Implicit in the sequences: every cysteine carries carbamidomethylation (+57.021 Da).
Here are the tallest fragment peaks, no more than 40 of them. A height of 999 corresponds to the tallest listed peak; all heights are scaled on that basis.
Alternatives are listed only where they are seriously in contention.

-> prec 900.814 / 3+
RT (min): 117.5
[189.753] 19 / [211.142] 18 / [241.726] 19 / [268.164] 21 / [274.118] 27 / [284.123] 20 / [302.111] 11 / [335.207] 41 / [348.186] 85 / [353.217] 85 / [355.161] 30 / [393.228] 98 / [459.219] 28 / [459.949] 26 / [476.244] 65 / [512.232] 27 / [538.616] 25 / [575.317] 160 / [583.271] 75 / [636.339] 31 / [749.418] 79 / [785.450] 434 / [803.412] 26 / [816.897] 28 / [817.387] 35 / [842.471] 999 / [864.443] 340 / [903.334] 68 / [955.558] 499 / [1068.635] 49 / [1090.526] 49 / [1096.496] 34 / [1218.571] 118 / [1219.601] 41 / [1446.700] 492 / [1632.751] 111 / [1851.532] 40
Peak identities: 348.186 y(4), 476.244 y(5) +Q, 575.317 y(6) +V, 785.450 y(8) +PI, 393.228 y(8)^2+, 842.471 y(9) +G, 955.558 y(10) +L, 1068.635 y(11) +I, 353.217 b(3) +(-17.03)-QKL, 636.339 b(6) +PAD, 749.418 b(7) +L, 864.443 b(8) +D, 1446.700 b(13), 816.897 b(14)^2+ +W, 459.219 y(5)-17, 335.207 b(3)-18, 211.142 internal LP, 268.164 internal LGP, 274.118 internal DW-28, 284.123 internal PAD, 302.111 internal DW, 355.161 internal PEQ, 512.232 internal PADLD, 583.271 internal PEQLD
Hits:
1) (-17.03)-QKLPADLDPEQLDWILGPIVQSGGK (0.99)
Modifications: cyclisation to pyroglutamate on the N-terminus; Theoretical neutral mass: 2699.4170 Da; Source protein: FACT complex subunit (SMACR_03231, A0A8S8ZZT4); Precursor neutral mass: 2699.420 Da

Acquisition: Organism of origin: Sordaria macrospora. Sample details: strain: R19027 (wild type); genotype: wild type; genome: PRJNA391581; material: mycelium; time: 7 days; medium: BMM liquid medium; method: trypsin digestion, pH 8. Cleaved with trypsin.